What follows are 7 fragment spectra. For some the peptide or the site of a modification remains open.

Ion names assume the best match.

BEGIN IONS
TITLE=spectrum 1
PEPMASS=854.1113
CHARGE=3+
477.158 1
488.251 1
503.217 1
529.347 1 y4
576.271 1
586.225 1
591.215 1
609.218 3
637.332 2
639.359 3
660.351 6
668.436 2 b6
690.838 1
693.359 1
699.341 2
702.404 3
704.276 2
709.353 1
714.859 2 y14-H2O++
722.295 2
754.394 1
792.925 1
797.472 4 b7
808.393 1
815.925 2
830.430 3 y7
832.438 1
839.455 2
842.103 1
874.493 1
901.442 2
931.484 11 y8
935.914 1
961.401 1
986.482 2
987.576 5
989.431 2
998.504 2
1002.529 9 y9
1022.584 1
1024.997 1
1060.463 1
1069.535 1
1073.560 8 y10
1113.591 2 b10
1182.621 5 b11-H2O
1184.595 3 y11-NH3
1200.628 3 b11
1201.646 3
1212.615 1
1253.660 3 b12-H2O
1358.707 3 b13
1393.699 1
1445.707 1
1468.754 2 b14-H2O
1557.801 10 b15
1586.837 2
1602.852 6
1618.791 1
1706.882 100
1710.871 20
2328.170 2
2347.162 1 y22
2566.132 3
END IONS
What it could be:
- LVAK[hydroxyisobutyryl]AVEGC[Carbamidomethyl]VSASQAATEDGQLLR isolated at M+1: 0.40
Measured neutral mass: 2559.312 Da (M+1 peak)

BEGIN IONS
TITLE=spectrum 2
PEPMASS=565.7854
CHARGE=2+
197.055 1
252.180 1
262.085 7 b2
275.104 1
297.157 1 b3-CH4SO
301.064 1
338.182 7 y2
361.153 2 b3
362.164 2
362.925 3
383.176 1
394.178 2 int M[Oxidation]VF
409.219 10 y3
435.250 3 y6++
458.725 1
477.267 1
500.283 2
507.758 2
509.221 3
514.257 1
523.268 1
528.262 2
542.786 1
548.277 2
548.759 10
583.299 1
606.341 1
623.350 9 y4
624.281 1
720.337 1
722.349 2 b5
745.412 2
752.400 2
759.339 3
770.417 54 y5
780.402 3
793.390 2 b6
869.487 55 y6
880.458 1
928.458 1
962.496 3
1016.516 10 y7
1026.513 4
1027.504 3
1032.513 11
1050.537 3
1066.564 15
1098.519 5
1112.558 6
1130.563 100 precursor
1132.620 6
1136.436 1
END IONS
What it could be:
- NM[Oxidation]VFK[hydroxyisobutyryl]AYR: 0.90
Elemental formula: C51H79N13O14S
Explained intensity: 70%
From protein: NADH dehydrogenase [ubiquinone] 1 beta subcomplex subunit 6 (Ndufb6, Q3UIU2)
Measured neutral mass: 1129.556 Da

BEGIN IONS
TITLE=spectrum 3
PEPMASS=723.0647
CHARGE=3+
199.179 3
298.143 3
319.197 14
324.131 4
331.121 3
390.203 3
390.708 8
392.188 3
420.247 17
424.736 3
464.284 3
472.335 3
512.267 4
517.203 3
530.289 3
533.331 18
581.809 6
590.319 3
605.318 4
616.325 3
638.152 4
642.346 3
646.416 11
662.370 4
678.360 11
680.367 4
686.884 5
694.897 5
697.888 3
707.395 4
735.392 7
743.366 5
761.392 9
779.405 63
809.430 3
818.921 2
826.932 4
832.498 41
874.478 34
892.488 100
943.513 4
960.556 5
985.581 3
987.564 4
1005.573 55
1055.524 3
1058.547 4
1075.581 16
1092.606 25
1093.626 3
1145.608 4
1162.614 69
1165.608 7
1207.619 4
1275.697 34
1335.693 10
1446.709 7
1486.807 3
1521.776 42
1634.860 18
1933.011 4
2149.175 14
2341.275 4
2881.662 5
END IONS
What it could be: not identified
Measured neutral mass: 2166.172 Da

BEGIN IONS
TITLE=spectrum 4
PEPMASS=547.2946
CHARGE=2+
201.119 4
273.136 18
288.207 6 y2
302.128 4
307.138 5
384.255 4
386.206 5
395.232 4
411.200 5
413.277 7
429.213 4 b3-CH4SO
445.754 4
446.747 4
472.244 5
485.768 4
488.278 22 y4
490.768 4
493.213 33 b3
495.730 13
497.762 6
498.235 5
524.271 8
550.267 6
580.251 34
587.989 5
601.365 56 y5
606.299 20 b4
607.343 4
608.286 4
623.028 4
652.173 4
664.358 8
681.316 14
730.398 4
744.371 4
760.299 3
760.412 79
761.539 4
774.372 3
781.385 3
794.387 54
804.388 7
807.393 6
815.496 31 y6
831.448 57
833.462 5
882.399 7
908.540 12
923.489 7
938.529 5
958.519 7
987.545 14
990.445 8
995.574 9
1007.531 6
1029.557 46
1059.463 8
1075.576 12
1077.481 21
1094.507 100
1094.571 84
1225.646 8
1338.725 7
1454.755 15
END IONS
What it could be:
- M[Oxidation]MK[hydroxyisobutyryl]IAEIR: 0.65
- MM[Oxidation]K[hydroxyisobutyryl]IAEIR: 0.20
Localization is not certain.
From protein: Coatomer subunit alpha (Copa, Q8CIE6)
Measured neutral mass: 1092.575 Da

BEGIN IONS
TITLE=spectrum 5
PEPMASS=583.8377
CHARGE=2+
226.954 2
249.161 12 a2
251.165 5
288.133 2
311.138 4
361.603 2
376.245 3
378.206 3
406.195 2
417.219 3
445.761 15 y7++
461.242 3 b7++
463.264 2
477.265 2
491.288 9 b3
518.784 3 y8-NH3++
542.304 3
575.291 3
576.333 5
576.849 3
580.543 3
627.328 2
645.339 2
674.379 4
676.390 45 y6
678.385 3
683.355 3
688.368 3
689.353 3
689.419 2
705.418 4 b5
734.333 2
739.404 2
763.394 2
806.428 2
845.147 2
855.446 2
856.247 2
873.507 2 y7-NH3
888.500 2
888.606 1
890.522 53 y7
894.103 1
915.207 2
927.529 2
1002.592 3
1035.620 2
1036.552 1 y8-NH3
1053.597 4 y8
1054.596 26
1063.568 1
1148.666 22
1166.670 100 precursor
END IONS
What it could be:
- LYK[hydroxyisobutyryl]TLSEVK: 0.90
Elemental formula: C54H91N11O17
Explained intensity: 63%
From protein: Utrophin (Utrn, E9Q6R7)
Measured neutral mass: 1165.661 Da

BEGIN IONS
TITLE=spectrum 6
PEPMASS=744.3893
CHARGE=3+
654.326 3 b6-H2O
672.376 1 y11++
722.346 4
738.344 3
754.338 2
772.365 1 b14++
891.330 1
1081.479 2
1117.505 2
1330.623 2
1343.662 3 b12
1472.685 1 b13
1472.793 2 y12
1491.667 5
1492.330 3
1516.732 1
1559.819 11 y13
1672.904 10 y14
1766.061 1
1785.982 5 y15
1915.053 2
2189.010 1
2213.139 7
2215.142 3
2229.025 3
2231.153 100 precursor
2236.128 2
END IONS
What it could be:
- EGMQLISEKPETEAVVK[hydroxyisobutyryl]EK: 0.35
Measured neutral mass: 2230.146 Da

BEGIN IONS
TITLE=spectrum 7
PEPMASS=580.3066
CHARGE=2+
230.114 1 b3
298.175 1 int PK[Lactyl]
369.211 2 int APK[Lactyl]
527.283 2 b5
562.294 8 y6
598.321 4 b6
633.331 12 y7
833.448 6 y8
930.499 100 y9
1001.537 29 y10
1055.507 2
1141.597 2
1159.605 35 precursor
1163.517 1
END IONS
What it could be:
- SAAPK[Lactyl]AGTATGR: 0.40
Measured neutral mass: 1158.599 Da

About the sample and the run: Sample organism: Mus musculus. Kidney tissue ground in liquid nitrogen and lysed in 8 M urea with deacetylase inhibitors (NAM, TSA). Proteins reduced with DTT, alkylated with iodoacetamide and digested with trypsin. Lactyl-lysine peptides enriched, analysed by LC-MS/MS on a timsTOF Pro. Protease used: trypsin. The experiment used timsTOF Pro as its mass spectrometer. Note that fragments of known charge are reported as if singly charged.